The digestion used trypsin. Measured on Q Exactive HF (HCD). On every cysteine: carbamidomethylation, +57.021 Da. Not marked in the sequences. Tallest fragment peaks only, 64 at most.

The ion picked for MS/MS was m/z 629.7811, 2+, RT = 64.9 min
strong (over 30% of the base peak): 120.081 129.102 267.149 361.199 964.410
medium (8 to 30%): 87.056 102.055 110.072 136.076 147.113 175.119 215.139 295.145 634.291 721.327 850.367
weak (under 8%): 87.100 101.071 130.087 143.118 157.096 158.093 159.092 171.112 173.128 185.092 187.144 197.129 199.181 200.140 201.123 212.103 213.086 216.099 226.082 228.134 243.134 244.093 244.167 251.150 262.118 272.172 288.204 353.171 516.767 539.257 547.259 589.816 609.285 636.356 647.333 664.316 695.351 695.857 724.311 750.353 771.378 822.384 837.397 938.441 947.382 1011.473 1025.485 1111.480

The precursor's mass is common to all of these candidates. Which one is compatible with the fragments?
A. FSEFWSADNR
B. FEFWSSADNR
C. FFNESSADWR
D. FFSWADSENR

C, sequence FFNESSADWR. b and y ions with a match: 2 for A, 2 for B, 9 for C and 4 for D.

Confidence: near certain, 99%
Annotated peaks:
175.119 y1 +R
361.199 y2 +W
547.259 y4 +AD
634.291 y5 +S
721.327 y6 +S
850.367 y7 +E
964.410 y8 +N
1111.480 y9 +F
295.145 b2 +FF
158.093 y1-NH3
947.382 y8-NH3
267.149 a2
216.099 int NE-CO
226.082 int NE-H2O
244.093 int NE
262.118 int FN
87.056 immonium N
102.055 immonium E
120.081 immonium F
159.092 immonium W